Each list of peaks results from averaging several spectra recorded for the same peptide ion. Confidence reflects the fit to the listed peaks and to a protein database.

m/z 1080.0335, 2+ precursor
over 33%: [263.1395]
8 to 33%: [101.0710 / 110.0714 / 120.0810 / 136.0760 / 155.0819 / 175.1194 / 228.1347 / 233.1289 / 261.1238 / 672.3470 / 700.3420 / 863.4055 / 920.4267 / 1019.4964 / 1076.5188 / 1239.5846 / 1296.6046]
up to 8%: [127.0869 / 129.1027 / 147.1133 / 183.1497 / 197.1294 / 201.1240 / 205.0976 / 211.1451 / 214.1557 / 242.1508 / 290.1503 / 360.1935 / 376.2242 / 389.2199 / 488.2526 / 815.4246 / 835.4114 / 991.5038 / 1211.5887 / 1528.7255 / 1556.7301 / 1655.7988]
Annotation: {"263.1395": "y2 +PF", "376.2242": "y3 +L", "205.0976": "b2 +FG", "700.3420": "b7", "863.4055": "b8 +Y", "920.4267": "b9 +G", "1019.4964": "b10 +V", "1076.5188": "b11 +G", "1239.5846": "b12 +Y", "1296.6046": "b13 +G", "1556.7301": "b15 +PY", "1655.7988": "b16 +V", "488.2526": "b5-H2O", "672.3470": "a7", "835.4114": "a8", "991.5038": "a10", "1211.5887": "a12", "1528.7255": "a15", "127.0869": "internal GP-CO", "155.0819": "internal GP", "183.1497": "internal LP-CO", "211.1451": "internal LP", "214.1557": "internal QL-CO", "228.1347": "internal VQ", "233.1289": "internal PY-CO", "242.1508": "internal QL", "261.1238": "internal PY", "360.1935": "internal PYV", "101.0710": "Q immonium", "110.0714": "H immonium", "120.0810": "F immonium", "136.0760": "Y immonium"}
Top hit: FGSTLGHYGVGYGPYVQLPF [confident, 99%]
Mods: none; Molecular formula: C105H143N23O27; Share of listed intensity explained: 90%; Protein: Intermembrane phospholipid transport system lipoprotein MlaA (mlaA, P76506); Residues: 133-152; Organism: Escherichia coli

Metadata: In terms of species, the sample is from Escherichia coli. Note that fragmentation was by HCD.